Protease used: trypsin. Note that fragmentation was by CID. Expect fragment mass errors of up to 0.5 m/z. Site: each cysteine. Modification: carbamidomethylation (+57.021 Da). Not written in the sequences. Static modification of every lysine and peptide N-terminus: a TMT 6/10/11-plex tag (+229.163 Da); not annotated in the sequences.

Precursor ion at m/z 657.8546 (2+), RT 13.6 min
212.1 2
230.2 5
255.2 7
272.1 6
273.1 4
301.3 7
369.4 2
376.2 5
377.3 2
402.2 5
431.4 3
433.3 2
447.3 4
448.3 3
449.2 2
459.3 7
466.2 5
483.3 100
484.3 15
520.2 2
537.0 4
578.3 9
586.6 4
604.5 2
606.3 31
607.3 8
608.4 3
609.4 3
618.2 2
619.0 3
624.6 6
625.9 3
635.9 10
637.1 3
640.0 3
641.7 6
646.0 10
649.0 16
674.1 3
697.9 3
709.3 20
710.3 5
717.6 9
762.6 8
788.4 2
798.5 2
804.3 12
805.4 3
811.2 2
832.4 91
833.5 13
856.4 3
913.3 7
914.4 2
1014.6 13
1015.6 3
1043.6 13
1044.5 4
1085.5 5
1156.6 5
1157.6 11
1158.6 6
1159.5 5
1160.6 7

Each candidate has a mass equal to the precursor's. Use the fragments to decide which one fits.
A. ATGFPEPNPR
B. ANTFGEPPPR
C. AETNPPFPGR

The answer is ATGFPEPNPR, option A. Matching the b and y ions to the spectrum gives 12 for A, 6 for B and 2 for C.

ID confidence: 99%
Peak annotations: [(272.1, "y2"), (483.3, "y4"), (709.3, "y6"), (856.4, "y7"), (1014.6, "y9"), (301.3, "b1"), (402.2, "b2"), (459.3, "b3"), (606.3, "b4"), (832.4, "b6"), (1043.6, "b8"), (255.2, "y2-NH3"), (466.2, "y4-NH3"), (431.4, "a3"), (578.3, "a4"), (804.3, "a6"), (649.0, "precursor-H2O++"), (484.3, "y4 iso1"), (607.3, "b4 iso1"), (710.3, "y6 iso1"), (833.5, "b6 iso1"), (1044.5, "b8 iso1")]